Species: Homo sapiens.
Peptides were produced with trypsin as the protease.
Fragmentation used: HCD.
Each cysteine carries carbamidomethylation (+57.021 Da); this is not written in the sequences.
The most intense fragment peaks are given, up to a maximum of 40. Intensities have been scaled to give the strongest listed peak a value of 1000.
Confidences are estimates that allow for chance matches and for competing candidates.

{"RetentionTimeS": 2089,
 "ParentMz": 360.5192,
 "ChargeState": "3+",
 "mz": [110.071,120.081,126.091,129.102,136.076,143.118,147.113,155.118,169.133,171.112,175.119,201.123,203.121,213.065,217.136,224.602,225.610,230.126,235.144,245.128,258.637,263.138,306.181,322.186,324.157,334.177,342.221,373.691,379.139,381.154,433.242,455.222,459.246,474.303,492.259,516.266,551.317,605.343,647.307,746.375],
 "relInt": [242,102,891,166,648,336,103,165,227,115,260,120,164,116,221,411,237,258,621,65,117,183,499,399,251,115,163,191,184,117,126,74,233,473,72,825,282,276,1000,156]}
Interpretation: (+42.01)-KYVMGHFR, probability 99%
Formula: C50H74N14O11S; Precursor error: -2.3 ppm; Matched intensity: 60%; Source protein: Pro-opiomelanocortin (POMC, P01189); Protein positions: 76-83; Residues the ladder does not order: none
Ion assignments:
- y1, 175.119
- y2, 322.186
- y3, 459.246
- y3++, 230.126
- y4, 516.266
- y4++, 258.637
- y5, 647.307
- y5++, 324.157
- y6, 746.375
- y6++, 373.691
- y7++, 455.222
- b1, 171.112
- b2, 334.177
- b3, 433.242
- a1, 143.118
- a2, 306.181
- internal-YV-CO, 235.144
- internal-YV, 263.138
- imm. H, 110.071
- imm. F, 120.081
- imm. Y, 136.076